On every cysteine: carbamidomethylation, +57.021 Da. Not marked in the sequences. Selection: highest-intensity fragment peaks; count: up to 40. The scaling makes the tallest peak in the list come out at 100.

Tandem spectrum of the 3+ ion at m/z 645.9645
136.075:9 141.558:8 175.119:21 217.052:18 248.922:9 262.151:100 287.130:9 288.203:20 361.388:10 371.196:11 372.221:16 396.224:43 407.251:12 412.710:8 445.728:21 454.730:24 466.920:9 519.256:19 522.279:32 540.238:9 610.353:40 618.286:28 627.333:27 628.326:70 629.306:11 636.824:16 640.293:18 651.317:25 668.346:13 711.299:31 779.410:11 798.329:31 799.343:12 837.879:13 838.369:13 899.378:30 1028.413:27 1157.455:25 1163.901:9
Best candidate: RLHDEKEETSGNYDSR [99%]
Intensity explained: 53%
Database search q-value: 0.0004
Protein match: Protein diaphanous homolog 1 (Diaph1, O08808)
Residues: 188-203
Precursor neutral mass: 1934.872 Da
Residues the ladder does not order: R1-H3, G11-N12, Y13-D14
Assigned peaks: immonium Y 136.075; y1 175.119; y2 262.151; b3 407.251; b7-H2O^2 445.728; b7^2 454.730; b8^2 519.256; b4 522.279; y4 540.238; prec-NH3^3 640.293; b5 651.317; y6 711.299; b6 779.410; y7 798.329; b14^2 837.879; y8 899.378; y9 1028.413; y10 1157.455

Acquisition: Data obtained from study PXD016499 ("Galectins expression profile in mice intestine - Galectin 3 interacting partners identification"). The specimen is from Mus musculus. Cleaved with trypsin. Ion dissociation was performed by HCD.